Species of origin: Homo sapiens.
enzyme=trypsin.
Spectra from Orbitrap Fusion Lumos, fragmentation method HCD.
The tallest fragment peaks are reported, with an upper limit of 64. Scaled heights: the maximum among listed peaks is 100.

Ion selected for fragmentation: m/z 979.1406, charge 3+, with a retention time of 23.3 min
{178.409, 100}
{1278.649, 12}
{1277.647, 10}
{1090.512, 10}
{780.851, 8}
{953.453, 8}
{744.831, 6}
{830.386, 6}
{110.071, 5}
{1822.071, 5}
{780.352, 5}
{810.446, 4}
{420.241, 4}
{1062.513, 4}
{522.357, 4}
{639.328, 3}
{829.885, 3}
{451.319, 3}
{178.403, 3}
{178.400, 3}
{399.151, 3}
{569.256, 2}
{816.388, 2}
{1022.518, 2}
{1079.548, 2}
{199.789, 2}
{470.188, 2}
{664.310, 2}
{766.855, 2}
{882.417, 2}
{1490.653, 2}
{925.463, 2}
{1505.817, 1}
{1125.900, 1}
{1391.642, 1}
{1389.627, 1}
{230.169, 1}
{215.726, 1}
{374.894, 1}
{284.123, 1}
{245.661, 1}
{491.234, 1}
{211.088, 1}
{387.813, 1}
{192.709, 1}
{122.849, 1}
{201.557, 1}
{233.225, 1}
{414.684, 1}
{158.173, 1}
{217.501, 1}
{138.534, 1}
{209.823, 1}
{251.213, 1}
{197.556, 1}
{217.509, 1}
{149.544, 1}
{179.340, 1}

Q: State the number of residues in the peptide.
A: Residue count: 22.

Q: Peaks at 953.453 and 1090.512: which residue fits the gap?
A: It works out to 137.059, which fits histidine (H) (residue mass 137.059).

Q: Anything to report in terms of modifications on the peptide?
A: Yes, this peptide has a TMTpro tag on the N-terminus, deamidation on N1, carbamidomethylation on C19 and a TMTpro tag on K22.

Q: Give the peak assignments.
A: y1 (451.319); y2 (522.357); y4 (810.446); y6 (1022.518); y7 (1079.548); y9 (1277.647); y9^2 (639.328); b1 (420.241); b3 (664.310); b5 (882.417); b6 (953.453); b7 (1090.512); b11^2 (744.831); b12^2 (780.352); b13^2 (829.885); y7-NH3 (1062.513); a6 (925.463); int. PGE (284.123); int. PGED (399.151); int. PGEDA (470.188); int. PGEDAV (569.256); Imm-H (110.071); b12^2 iso1 (780.851); b13^2 iso1 (830.386); y9 iso1 (1278.649)

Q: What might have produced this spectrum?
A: [TMTpro]-N[Deamidated]EDFAAHPGEDAVPTGPDC[Carbamidomethyl]QAK[TMTpro]
Confidence: very high

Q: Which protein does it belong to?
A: A-kinase anchor protein 12 (AKAP12, Q02952), residues 1461 to 1482.